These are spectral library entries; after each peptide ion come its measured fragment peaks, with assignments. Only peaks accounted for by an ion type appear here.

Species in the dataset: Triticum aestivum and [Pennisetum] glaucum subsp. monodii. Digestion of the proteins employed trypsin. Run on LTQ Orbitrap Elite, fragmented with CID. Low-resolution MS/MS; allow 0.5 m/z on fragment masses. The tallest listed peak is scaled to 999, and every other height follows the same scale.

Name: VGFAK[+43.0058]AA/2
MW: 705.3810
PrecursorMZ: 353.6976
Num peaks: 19
120.1 33 immonium F
157.2 52 b2
161.0 489 y2
275.6 63 y5^2
304.2 93 b3
309.1 725 b6^2
315.2 120 y3-17
375.1 225 b4
403.3 133 y4
529.3 538 b5-17
530.3 94 b5-17+i
546.3 999 b5
547.5 185 b5+i
550.3 156 y5
600.3 456 b6-17
601.5 155 b6-17+i
607.3 65 y6
617.4 673 b6
618.4 164 b6+i
Confidence: 90%

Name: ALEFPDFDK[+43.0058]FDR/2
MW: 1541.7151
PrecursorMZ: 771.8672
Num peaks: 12
314.1 88 b3
433.4 68 a4
437.4 78 y3
461.5 117 b4
542.0 431 y8^2
608.4 81 y4
615.5 506 y9^2
723.4 189 y5
1082.6 999 y8
1083.6 435 y8+i
1229.6 158 y9
1230.7 66 y9+i
Confidence: 90%